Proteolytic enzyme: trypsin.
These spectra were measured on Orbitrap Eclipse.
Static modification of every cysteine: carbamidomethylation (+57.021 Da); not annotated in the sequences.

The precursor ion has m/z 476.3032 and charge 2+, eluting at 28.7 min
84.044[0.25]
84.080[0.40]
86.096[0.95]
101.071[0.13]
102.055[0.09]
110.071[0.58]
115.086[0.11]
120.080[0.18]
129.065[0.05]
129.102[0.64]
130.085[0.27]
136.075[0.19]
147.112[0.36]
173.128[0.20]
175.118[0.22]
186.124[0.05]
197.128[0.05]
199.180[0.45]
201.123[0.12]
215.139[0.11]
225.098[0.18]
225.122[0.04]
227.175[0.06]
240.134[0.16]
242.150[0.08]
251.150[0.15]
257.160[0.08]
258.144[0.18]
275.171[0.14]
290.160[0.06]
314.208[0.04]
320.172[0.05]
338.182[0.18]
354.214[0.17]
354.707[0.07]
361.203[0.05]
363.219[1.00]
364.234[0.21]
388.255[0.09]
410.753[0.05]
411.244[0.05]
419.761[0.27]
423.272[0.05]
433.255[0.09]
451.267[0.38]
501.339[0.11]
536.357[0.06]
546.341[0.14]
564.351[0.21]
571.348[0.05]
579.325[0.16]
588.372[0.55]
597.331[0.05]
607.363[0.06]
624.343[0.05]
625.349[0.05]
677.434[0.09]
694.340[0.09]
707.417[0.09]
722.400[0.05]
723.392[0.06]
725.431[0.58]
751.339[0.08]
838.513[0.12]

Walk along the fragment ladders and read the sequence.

Precursor (2+) at m/z 476.3032: neutral mass 950.592 Da.

y fragments, read from the C-terminus, starting with one water and one proton (19.018):
y1 147.112: +128.094 = K
y2 275.171: +128.059 = Q
y3 388.255: +113.084 = L/I
y4 501.339: +113.084 = L/I
y5 588.372: +87.033 = S
y6 725.431: +137.059 = H
y7 838.513: +113.082 = L/I
The whole peptide (MH+) lies 113.09 above the last y ion, matching L/I

b series read N-terminus first; origin at a proton (1.007):
b2 227.175: +226.168 = possibly L/I + L/I
b3 364.234: +137.059 = H
b4 451.267: +87.033 = S
b5 564.351: +113.084 = L/I
b6 677.434: +113.083 = L/I
MH+ minus water minus the last b ion: 256.15 = a mass that would fit K + Q

It matches ILHSLLQK, which is 950.591 Da by calculation. Caveat: nothing in these steps tells L from I.

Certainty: 0.99
Peak labels:
147.112: y1
275.171: y2
388.255: y3
501.339: y4
588.372: y5
725.431: y6
363.219: y6++
838.513: y7
419.761: y7++
227.175: b2
364.234: b3
451.267: b4
564.351: b5
677.434: b6
129.102: y1-H2O
130.085: y1-NH3
257.160: y2-H2O
258.144: y2-NH3
571.348: y5-NH3
707.417: y6-H2O
354.214: y6-H2O++
354.707: y6-NH3++
410.753: y7-H2O++
411.244: y7-NH3++
433.255: b4-H2O
546.341: b5-H2O
199.180: a2
423.272: a4
536.357: a5
173.128: internal-SL-CO
201.123: internal-SL
225.098: internal-HS
242.150: internal-LQ
251.150: internal-LH
314.208: internal-SLL
320.172: internal-LHS-H2O
338.182: internal-LHS
84.044: immonium Q-NH3
84.080: immonium K-NH3
86.096: immonium L/I
101.071: immonium Q
110.071: immonium H